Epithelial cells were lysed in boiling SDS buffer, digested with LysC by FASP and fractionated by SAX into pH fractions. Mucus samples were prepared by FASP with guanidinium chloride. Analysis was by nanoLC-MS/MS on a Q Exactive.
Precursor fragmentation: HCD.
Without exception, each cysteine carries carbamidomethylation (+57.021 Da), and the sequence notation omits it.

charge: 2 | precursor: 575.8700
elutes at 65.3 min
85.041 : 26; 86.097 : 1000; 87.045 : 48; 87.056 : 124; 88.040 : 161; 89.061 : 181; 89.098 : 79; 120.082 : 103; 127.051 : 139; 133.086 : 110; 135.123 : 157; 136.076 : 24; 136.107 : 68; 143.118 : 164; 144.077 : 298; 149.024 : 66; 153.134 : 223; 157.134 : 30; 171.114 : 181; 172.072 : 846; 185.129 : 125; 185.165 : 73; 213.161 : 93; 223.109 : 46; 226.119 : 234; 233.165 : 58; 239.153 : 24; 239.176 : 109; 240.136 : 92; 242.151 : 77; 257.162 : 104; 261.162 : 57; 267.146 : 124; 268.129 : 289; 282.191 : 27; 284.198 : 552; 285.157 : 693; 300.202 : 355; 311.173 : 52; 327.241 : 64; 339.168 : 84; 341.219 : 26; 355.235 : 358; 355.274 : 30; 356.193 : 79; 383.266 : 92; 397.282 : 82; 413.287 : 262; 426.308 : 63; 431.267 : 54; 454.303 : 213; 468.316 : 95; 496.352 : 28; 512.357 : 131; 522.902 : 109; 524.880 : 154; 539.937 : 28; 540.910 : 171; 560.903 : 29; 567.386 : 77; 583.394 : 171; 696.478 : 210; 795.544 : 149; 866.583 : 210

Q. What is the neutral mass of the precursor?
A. Evaluating 2 × (m/z − 1.00728) gives 1149.725 Da.

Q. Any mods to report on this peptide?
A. Yes, the peptide has a heavy SILAC label on K11.

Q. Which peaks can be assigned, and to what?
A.
- y1+, 153.134
- y2+, 300.202
- y3+, 413.287
- y4+, 512.357
- y5+, 583.394
- y6+, 696.478
- y7+, 795.544
- y8+, 866.583
- b2+, 172.072
- b3+, 285.157
- b4+, 356.193
- y1-H2O+, 135.123
- y1-NH3+, 136.107
- y2-H2O+, 282.191
- b3-H2O+, 267.146
- b3-NH3+, 268.129
- b4-NH3+, 339.168
- a1+, 87.056
- a2+, 144.077
- a3+, 257.162
- internal-GL-CO, 143.118
- internal-LA-CO, 157.134
- internal-GL, 171.114
- internal-LA, 185.129
- internal-VL-CO, 185.165
- internal-VL, 213.161
- internal-LF-CO, 233.165
- internal-GLA, 242.151
- internal-LF, 261.162
- internal-LAV, 284.198
- internal-GLAV, 341.219
- internal-AVLA, 355.235
- internal-VLAV, 383.266
- internal-LAVL, 397.282
- internal-AVLF, 431.267
- immonium L/I, 86.097
- immonium F, 120.082

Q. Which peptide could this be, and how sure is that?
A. NGLAVLAVLFK[+6.0201] (0.99)